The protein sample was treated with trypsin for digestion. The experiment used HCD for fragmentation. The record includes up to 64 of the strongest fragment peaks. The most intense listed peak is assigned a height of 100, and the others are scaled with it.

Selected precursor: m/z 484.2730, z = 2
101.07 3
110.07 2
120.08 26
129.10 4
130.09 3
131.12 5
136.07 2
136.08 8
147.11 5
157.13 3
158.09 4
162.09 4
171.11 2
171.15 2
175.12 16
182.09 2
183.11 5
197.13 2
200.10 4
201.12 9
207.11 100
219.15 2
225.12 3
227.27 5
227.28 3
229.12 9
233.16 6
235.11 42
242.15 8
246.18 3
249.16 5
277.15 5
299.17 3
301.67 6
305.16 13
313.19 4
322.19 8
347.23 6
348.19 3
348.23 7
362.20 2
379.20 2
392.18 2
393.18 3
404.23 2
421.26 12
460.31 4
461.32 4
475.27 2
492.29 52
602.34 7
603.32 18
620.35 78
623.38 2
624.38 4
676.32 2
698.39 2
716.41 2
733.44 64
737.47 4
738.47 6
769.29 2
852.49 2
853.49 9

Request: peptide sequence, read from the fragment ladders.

Precursor record: m/z 484.2730 | charge 2+ | neutral mass 966.531 Da.

Reading from the C-terminal end, the y series starts at water plus a proton (19.018):
y1 175.12: +156.10 = R
y2 322.19: +147.07 = F
y3 421.26: +99.07 = V
y4 492.29: +71.03 = A
y5 620.35: +128.06 = Q
y6 733.44: +113.09 = L/I
From the last y ion to the intact peptide (MH+): 234.10 = a gap that could be A + Y, or F + S, or H + P

Stepping through the b ions from the N-terminus, beginning from a proton (1.007):
b2 235.11: +234.10 = a gap that could be A + Y, or F + S, or H + P
b3 348.19: +113.08 = L/I

Putting the steps together: [234.10]LQAVFR. This is not a full sequence. L stands for leucine or isoleucine, which have the same mass.

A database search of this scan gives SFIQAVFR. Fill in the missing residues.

234.10 = SF (calculated 234.100)
Whole peptide: calculated 966.529 Da, measured 966.531.

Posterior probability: 99%
Fragment annotation:
- 175.12: y1+
- 322.19: y2+
- 421.26: y3+
- 492.29: y4+
- 620.35: y5+
- 733.44: y6+
- 235.11: b2+
- 348.19: b3+
- 158.09: y1-NH3+
- 305.16: y2-NH3+
- 404.23: y3-NH3+
- 603.32: y5-NH3+
- 716.41: y6-NH3+
- 207.11: a2+
- 475.27: precursor-H2O++
- 171.11: internal AV
- 200.10: internal QA
- 242.15: internal IQ
- 299.17: internal QAV
- 313.19: internal IQA
- 101.07: Imm-Q
- 120.08: Imm-F